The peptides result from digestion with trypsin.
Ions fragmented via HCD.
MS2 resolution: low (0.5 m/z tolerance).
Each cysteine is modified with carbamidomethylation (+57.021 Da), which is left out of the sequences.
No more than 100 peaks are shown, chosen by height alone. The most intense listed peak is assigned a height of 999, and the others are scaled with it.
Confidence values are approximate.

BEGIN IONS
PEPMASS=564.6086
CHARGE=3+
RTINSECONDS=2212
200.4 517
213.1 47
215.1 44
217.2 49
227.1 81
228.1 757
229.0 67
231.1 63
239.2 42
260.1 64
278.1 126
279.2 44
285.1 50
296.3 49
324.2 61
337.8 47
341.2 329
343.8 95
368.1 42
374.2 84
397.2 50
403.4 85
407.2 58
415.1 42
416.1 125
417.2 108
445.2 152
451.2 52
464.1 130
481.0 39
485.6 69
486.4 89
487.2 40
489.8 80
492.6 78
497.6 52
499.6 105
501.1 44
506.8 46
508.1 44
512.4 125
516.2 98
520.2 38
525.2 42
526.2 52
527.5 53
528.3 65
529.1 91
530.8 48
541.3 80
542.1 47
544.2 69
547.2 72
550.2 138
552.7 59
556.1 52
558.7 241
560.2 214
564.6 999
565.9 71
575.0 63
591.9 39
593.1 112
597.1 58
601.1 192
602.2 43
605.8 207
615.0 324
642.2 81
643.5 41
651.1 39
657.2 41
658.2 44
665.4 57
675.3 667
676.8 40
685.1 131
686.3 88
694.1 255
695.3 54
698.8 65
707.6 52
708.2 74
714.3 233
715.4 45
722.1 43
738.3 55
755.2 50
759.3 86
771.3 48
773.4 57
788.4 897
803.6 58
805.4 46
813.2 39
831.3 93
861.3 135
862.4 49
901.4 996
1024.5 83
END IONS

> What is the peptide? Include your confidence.
1. TDK[+70.0419]EGIFHTEWMK | 85%

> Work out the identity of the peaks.
y2 (278.1); b3 (415.1); y6^2+ (416.1); y3 (464.1); y7^2+ (489.8); b8^2+ (499.6); a4 or b12^3+ (516.2); b9-H2O^2+ (541.3); b4 (544.2); b9^2+ (550.2); precursor-H2O^3+ (558.7); y4 (593.1); b5 (601.1); b5 iso1 (602.2); b10-H2O^2+ (605.8); b10^2+ (615.0); y5 (694.1); y5 iso1 (695.3); b6 (714.3); b6 iso1 (715.4); y11^2+ (738.3); y6 (831.3); b7 (861.3); b7 iso1 (862.4)

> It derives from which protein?
6-phosphogluconate dehydrogenase, NADP(+)-dependent, decarboxylating (gndA, P80859), residues 457 to 469.

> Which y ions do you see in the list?
y2, y3, y4, y5, y6, y7 and y11.

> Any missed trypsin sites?
None.

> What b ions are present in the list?
b3, b4, b5, b6, b7, b8, b9 and b10.